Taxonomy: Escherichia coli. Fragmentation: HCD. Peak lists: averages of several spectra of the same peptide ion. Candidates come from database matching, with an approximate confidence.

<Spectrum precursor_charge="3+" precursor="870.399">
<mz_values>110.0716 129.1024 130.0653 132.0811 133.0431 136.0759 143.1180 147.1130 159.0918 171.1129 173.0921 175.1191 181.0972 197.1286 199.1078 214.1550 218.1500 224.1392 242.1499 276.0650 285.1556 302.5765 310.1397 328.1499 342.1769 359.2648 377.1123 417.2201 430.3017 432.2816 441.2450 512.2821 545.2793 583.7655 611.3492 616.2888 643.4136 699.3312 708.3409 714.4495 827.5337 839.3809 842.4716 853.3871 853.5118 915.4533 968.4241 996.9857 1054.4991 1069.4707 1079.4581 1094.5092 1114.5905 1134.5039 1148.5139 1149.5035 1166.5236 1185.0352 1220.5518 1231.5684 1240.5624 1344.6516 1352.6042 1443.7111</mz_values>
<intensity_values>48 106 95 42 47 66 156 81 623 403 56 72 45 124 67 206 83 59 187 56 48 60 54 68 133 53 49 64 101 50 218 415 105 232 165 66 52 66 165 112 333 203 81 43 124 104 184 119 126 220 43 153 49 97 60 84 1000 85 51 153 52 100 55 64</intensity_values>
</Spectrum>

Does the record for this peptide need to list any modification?
No.

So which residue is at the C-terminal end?
Arginine, symbol R.

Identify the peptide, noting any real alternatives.
QLWDNKTQGDAWPTEMYQQNR
Chance of being right: 99%

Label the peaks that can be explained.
{"136.0759": "imm(Y)", "159.0918": "imm(W)", "171.1129": "int. PT-CO", "175.1191": "y1", "181.0972": "int. PT-H2O", "199.1078": "int. PT", "214.1550": "a2", "224.1392": "b2-H2O", "242.1499": "b2", "310.1397": "int. PTE-H2O", "328.1499": "int. PTE", "417.2201": "y3", "545.2793": "y4", "583.7655": "y9++", "708.3409": "y5", "839.3809": "y6", "968.4241": "y7", "1054.4991": "b9-NH3", "1069.4707": "y8", "1148.5139": "y9-H2O", "1149.5035": "y9-NH3", "1166.5236": "y9", "1240.5624": "b11-NH3", "1352.6042": "y10"}